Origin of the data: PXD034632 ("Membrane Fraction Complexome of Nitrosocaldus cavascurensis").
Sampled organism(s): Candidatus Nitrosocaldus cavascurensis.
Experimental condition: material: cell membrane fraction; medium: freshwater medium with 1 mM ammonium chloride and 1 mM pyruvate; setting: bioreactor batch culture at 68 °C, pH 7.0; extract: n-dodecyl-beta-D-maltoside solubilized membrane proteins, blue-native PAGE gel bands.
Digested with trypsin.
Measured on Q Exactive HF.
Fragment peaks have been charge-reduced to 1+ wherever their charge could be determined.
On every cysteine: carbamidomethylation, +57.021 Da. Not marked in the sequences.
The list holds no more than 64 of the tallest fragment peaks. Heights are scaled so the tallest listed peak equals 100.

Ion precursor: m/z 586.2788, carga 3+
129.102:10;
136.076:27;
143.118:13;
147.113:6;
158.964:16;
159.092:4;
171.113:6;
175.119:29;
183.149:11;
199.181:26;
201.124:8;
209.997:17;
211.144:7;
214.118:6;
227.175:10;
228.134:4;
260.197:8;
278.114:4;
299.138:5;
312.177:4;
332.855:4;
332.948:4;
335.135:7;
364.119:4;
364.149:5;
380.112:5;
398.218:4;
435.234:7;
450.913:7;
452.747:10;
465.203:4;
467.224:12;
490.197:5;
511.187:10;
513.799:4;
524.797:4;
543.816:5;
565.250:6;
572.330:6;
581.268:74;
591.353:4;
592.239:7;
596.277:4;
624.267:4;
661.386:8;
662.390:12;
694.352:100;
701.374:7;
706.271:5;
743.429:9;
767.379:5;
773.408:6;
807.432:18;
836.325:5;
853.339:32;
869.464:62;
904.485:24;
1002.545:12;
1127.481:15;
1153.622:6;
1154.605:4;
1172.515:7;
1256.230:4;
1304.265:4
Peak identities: y1 175.119, y3 467.224, y4 581.268, y5 694.352, y6 807.432, y7 904.485, y7²⁺ 452.747, b3 364.149, b4 511.187, b5 624.267, b7 853.339, a5 596.277, int. PL-CO 183.149, int. LI-CO 199.181, int. PL 211.144, int. LI 227.175, int. LN 228.134, int. NY 278.114, int. SEM(ox) 364.119, int. M(ox)LND 490.197, imm Y 136.076
Candidate sequences: {"FSEM(ox)LNDPLINYER": "99%"}
Modifications: oxidation on M4 | Chemical formula: C77H117N19O26S | Monoisotopic mass: 1755.8138 Da | Matched intensity: 55% | Backbone bonds with an ion: 9 of 13 | Taxon: Candidatus Nitrosocaldus | Residues the ladder does not order: F1-E3, N6-D7, Y12-E13